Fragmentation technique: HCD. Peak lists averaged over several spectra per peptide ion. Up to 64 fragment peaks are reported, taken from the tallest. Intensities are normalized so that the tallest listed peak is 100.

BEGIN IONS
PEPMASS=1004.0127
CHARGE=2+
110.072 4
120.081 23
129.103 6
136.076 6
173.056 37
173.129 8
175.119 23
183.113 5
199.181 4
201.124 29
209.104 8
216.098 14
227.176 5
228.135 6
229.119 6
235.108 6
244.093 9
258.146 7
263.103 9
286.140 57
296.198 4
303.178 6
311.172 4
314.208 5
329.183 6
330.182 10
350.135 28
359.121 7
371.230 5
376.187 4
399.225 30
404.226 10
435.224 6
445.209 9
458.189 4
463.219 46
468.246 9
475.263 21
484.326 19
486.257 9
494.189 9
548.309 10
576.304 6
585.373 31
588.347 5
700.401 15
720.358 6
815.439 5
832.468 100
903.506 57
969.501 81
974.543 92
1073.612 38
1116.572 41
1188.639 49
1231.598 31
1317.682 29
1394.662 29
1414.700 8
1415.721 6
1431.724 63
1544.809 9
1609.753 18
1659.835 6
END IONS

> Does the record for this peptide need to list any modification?
None to report.

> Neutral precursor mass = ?
Result 2006.011 Da; calc: (m/z − 1.00728) × 2.

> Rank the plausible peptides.
LSFDINEDVAAPFIATGAR (0.99)

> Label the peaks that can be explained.
imm(F) = 120.081, a2 = 173.129, y1 = 175.119, b2-H2O = 183.113, b2 = 201.124, int. NE-CO = 216.098, int. IN = 228.135, int. DI = 229.119, int. SF = 235.108, int. NE = 244.093, int. FD = 263.103, int. DVA = 286.140, y3 = 303.178, b3-H2O = 330.182, int. SFD = 350.135, int. NED = 359.121, int. FDI = 376.187, y4 = 404.226, a4 = 435.224, b4-H2O = 445.209, int. NEDV = 458.189, b4 = 463.219, y5 = 475.263, a5 = 548.309, b5 = 576.304, y6 = 588.347, y8-NH3 = 815.439, y8 = 832.468, y9 = 903.506, y10 = 974.543, y11 = 1073.612, y12 = 1188.639, y13 = 1317.682, y14-NH3 = 1414.700, y14-NH3 iso1 = 1415.721, y14 = 1431.724, y15 = 1544.809, y16 = 1659.835

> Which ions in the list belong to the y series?
y1, y3, y4, y5, y6, y8, y9, y10, y11, y12, y13, y14, y15 and y16.